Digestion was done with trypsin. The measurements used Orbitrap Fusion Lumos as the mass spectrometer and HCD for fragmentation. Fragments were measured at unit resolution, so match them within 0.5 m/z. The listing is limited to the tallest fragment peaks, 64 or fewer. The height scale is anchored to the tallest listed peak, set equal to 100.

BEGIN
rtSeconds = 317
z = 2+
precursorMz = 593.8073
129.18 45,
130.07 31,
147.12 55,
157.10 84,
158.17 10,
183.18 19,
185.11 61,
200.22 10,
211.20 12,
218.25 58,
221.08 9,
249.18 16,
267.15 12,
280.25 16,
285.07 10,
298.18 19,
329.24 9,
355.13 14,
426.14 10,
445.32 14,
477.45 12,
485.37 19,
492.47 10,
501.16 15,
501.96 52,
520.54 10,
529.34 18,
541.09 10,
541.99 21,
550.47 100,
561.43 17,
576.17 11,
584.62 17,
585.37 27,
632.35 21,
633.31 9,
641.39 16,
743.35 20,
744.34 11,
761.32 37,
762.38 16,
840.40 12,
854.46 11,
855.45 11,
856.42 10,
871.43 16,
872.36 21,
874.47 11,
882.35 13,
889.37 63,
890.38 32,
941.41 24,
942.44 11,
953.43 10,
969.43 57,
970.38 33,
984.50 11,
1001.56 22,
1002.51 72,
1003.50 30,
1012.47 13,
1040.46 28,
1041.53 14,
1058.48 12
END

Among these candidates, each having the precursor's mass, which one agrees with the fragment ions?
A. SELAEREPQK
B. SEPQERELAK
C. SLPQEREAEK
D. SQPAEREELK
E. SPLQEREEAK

Which one? E, SPLQEREEAK.

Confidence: 99%
Peak assignments:
y1-H2O: 129.18
y1: 147.12
a2: 157.10
b2: 185.11
y2-H2O: 200.22
y2: 218.25
b3-H2O: 280.25
b3: 298.18
b4: 426.14
y7^2: 445.32
y8^2: 501.96
y9^2: 550.47
y5: 632.35
y5 iso1: 633.31
y6-H2O: 743.35
y6: 761.32
y6 iso1: 762.38
b7: 840.40
y7-H2O: 871.43
y7-NH3: 872.36
y7: 889.37
y7 iso1: 890.38
b8: 969.43
b8 iso1: 970.38
y8-H2O: 984.50
y8: 1002.51
y8 iso1: 1003.50
a9: 1012.47
b9: 1040.46
b9 iso1: 1041.53